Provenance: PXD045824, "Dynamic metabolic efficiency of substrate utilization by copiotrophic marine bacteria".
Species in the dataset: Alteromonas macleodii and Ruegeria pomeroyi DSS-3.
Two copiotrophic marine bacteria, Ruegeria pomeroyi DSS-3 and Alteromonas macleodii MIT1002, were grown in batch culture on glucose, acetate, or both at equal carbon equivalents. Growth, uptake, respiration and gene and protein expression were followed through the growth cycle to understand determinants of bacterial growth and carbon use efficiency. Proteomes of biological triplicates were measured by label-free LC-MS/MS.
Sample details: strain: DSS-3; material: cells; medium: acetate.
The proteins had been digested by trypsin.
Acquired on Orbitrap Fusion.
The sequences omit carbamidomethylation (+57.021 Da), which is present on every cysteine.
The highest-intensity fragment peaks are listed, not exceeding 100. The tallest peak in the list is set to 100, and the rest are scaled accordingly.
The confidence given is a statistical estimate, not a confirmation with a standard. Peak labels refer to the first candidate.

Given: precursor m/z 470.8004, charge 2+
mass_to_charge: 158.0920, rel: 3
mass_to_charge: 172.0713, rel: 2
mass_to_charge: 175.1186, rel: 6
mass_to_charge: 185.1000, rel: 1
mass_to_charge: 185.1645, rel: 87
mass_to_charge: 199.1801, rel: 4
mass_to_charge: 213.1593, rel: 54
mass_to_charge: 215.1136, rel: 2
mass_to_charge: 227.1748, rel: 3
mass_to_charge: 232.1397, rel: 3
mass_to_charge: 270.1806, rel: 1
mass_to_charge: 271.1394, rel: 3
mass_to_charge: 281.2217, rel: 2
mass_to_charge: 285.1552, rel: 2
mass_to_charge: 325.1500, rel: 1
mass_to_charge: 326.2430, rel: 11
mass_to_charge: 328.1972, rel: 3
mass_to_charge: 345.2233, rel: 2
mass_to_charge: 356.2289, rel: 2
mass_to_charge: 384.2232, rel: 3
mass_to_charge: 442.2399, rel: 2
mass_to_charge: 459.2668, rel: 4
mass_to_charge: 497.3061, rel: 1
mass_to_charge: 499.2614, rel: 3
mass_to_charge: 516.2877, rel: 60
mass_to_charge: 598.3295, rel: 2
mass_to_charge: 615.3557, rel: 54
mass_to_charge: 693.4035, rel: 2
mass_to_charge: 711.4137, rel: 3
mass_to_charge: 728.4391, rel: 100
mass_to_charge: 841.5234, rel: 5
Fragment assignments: y1 +R (175.12), y2 +G (232.14), y3 +L (345.22), y4 +N (459.27), y5 +G (516.29), y6 +V (615.36), y7 +L (728.44), y8 +I (841.52), b2 +VI (213.16), b3 +L (326.24), y1-17 (158.09), y2-17 (215.11), y3-17 (328.20), y4-17 (442.24), y5-17 (499.26), y6-17 (598.33), y7-17 (711.41), a2 (185.16), int GN (172.07), int IL-28 (199.18), int IL (227.17), int LVG (270.18), int VGN (271.14), int GNL (285.16), int LVGN (384.22)
Candidates, best first: {"VILVGNLGR": "almost certain, 99%"}
Modifications: none
Bonds covered: 8 of 8
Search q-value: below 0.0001
Source protein: Single-stranded DNA-binding protein (ssb, Q5LSX7)
Protein's organism: Ruegeria pomeroyi
Order taken from the database: none